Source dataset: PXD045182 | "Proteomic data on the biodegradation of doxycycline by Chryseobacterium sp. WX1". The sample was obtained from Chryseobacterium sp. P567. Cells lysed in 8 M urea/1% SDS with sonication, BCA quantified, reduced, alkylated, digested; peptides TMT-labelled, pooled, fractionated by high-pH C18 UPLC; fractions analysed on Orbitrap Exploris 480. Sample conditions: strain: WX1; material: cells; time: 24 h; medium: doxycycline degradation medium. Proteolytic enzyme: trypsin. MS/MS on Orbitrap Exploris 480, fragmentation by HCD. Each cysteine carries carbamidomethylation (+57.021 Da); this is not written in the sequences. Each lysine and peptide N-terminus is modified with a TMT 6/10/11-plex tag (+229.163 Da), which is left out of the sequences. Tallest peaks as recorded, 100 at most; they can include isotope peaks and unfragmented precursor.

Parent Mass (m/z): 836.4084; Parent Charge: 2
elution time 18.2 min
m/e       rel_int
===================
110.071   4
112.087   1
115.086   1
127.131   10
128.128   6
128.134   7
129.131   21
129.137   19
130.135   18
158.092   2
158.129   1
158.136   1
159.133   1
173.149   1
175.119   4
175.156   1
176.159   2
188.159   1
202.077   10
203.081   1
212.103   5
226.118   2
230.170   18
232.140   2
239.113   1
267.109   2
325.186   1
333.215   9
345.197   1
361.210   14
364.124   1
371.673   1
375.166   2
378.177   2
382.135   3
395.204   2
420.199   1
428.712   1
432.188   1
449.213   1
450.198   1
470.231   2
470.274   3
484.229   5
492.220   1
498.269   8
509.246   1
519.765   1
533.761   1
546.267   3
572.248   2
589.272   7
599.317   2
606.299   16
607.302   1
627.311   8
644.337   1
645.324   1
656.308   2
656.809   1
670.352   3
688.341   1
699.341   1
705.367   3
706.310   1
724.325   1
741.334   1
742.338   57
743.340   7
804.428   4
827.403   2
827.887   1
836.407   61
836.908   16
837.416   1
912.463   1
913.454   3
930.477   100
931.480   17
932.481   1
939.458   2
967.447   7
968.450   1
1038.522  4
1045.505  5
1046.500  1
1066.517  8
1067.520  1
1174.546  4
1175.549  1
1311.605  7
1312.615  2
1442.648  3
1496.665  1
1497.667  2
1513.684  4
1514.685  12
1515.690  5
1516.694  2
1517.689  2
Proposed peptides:
- MHEDPQVPNYGR | confident
Modified residues: only the fixed ones | Theoretical neutral mass: 1670.8038 Da | Precursor mass error: -0.9 ppm | Share of listed intensity explained: 87% | Observed mass: 1670.802 Da
Annotated peaks: 175.119: y(1) +R | 232.140: y(2) +G | 395.204: y(3) +Y | 509.246: y(4) +N | 606.299: y(5) +P | 705.367: y(6) +V | 930.477: y(8) +PQ | 1045.505: y(9) +D | 1174.546: y(10) +E | 1311.605: y(11) +H | 656.308: y(11)^2+ | 361.210: b(1) +M | 498.269: b(2) +H | 627.311: b(3) +E | 742.338: b(4) +D | 967.447: b(6) +PQ | 484.229: b(6)^2+ | 1066.517: b(7) +V | 533.761: b(7)^2+ | 158.092: y(1)-NH3 | 378.177: y(3)-NH3 | 492.220: y(4)-NH3 | 589.272: y(5)-NH3 | 688.341: y(6)-NH3 | 913.454: y(8)-NH3 | 724.325: b(4)-H2O | 333.215: a(1) | 470.274: a(2) | 599.317: a(3) | 939.458: a(6) | 1038.522: a(7) | 827.403: precursor-H2O^2+ | 827.887: precursor-NH3^2+ | 836.407: precursor^2+ | 212.103: int(PN) | 226.118: int(PQ) | 239.113: int(HE-CO) | 267.109: int(HE) | 325.186: int(PQV) | 364.124: int(HED-H2O) | 375.166: int(PNY) | 382.135: int(HED) | 432.188: int(PNYG) | 699.341: int(PQVPNY) | 110.071: Imm-H | 112.087: Imm-R-NH3 | 230.170: tag ion | 127.131: reporter ion | 128.128: reporter ion | 128.134: reporter ion | 129.131: reporter ion | 129.137: reporter ion | 130.135: reporter ion | 607.302: y(5) M+1 | 656.809: y(11)^2+ M+1 | 743.340: b(4) M+1 | 836.908: precursor^2+ M+1 | 837.416: precursor^2+ M+2 | 931.480: y(8) M+1 | 932.481: y(8) M+2 | 968.450: b(6) M+1 | 1046.500: y(9) M+1 | 1067.520: b(7) M+1 | 1175.549: y(10) M+1 | 1312.615: y(11) M+1